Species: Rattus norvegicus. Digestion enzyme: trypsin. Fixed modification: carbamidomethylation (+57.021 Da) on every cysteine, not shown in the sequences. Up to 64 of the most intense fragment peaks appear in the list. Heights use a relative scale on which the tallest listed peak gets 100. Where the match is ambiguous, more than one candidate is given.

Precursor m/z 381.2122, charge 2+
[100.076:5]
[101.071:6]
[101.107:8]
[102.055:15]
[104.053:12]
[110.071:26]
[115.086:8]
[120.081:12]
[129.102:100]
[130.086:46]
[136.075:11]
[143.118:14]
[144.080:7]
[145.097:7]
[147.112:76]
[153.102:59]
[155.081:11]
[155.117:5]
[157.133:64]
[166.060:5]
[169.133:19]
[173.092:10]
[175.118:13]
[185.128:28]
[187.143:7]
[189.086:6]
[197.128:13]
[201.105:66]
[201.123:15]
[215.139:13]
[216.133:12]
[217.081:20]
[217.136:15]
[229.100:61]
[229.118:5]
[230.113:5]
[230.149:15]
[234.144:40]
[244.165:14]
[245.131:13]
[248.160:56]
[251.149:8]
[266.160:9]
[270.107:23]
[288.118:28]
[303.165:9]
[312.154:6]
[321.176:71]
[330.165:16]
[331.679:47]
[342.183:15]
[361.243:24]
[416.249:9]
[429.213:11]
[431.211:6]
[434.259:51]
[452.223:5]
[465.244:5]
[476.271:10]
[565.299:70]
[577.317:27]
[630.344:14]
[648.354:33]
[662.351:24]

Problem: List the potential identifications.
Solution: VPMLSSK (fairly confident, 90%)

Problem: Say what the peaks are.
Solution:
y1: 147.112
y2: 234.144
y3: 321.176
y4: 434.259
y5: 565.299
y6: 662.351
y6++: 331.679
b2: 197.128
y1-H2O: 129.102
y1-NH3: 130.086
y2-H2O: 216.133
y3-H2O: 303.165
y4-H2O: 416.249
a2: 169.133
PML internal: 342.183
PMLS internal: 429.213
imm K: 101.107
imm M: 104.053

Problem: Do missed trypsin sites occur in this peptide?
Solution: No missed sites.

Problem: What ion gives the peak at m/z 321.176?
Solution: The peak at m/z 321.176 is the ion y3, which here means the last 3 residues (SSK), charge 1+.

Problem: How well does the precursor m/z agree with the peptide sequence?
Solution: m/z (calc) = 381.2149; error = -7.2 ppm.

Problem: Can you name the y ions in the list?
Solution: y1, y2, y3, y4, y5 and y6.